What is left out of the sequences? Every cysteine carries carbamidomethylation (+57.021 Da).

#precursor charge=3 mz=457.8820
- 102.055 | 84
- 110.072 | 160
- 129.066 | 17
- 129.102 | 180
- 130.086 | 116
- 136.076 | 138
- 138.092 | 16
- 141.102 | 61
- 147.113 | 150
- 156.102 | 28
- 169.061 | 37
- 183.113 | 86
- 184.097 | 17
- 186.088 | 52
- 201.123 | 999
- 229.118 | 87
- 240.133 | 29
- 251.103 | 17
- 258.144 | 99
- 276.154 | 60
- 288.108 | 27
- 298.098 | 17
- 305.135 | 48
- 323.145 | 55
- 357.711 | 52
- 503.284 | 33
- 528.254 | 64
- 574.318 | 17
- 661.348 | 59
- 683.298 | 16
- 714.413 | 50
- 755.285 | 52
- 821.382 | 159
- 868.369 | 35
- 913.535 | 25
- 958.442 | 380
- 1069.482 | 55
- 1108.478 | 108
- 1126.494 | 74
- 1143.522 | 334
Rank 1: DLGQHCSANIEK 99%
Bond coverage: 8 of 11; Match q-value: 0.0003; From protein: Golgi apparatus protein 1 (NEMVEDRAFT_v1g81294, A7RHA9); Position in protein: 535-546
Ion assignments: {"imm. E": 102.055, "imm. H": 110.072, "y1-H2O": 129.102, "y1-NH3": 130.086, "y1": 147.113, "int. GQ": 186.088, "a2": 201.123, "b2": 229.118, "a3": 258.144, "y2": 276.154, "int. HC": 298.098, "int. GQH": 323.145, "y4": 503.284, "y5": 574.318, "y6": 661.348, "y7": 821.382, "y8": 958.442, "y9-NH3": 1069.482, "y10-NH3": 1126.494, "y10": 1143.522}

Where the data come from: Origin (species): Nematostella vectensis. Digestion was done with trypsin. The instrument was Q Exactive. Processing: isotope clusters collapsed and converted to charge 1; other peaks left as measured.